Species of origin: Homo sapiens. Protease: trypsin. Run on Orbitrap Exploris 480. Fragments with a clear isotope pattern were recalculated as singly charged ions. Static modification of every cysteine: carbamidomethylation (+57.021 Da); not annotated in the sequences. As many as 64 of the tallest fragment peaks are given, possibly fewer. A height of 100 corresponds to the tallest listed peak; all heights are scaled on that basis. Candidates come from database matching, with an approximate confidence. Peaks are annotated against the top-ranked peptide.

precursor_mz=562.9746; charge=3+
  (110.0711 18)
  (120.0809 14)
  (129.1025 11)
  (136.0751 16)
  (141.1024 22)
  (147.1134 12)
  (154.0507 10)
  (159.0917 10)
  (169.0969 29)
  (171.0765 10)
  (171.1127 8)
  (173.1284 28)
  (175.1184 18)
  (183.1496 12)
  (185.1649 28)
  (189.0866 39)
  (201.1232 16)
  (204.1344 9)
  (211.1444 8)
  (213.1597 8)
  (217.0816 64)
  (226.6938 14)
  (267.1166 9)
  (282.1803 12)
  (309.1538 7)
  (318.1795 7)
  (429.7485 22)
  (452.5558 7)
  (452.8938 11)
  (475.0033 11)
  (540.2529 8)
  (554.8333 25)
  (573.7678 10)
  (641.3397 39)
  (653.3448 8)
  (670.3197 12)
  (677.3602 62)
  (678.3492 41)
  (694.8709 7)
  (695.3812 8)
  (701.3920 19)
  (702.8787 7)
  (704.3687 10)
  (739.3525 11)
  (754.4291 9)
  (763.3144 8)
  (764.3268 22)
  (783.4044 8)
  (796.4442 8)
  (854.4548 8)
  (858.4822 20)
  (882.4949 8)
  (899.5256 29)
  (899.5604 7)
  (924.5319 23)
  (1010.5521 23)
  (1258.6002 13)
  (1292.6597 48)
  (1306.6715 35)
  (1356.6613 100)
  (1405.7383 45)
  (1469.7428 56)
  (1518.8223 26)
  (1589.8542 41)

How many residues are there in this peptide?
Its length is 14 residues.

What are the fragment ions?
  175.1184 y(1) +R
  677.3602 y(5)
  1306.6715 y(10)
  1405.7383 y(11) +V
  1518.8223 y(12) +I
  1589.8542 y(13) +A
  169.0969 b(2) +PA
  282.1803 b(3) +I
  882.4949 b(8)
  1010.5521 b(9) +Q
  141.1024 a(2)
  110.0711 immonium H
  136.0751 immonium Y

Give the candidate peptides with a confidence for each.
PAIVHINHQPYLER
Estimated confidence: 0.98

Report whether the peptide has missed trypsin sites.
No.

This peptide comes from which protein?
Probable ATP-dependent RNA helicase DDX17 (DDX17, Q92841), residues 228 to 241.

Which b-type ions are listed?
b2, b3, b8 and b9.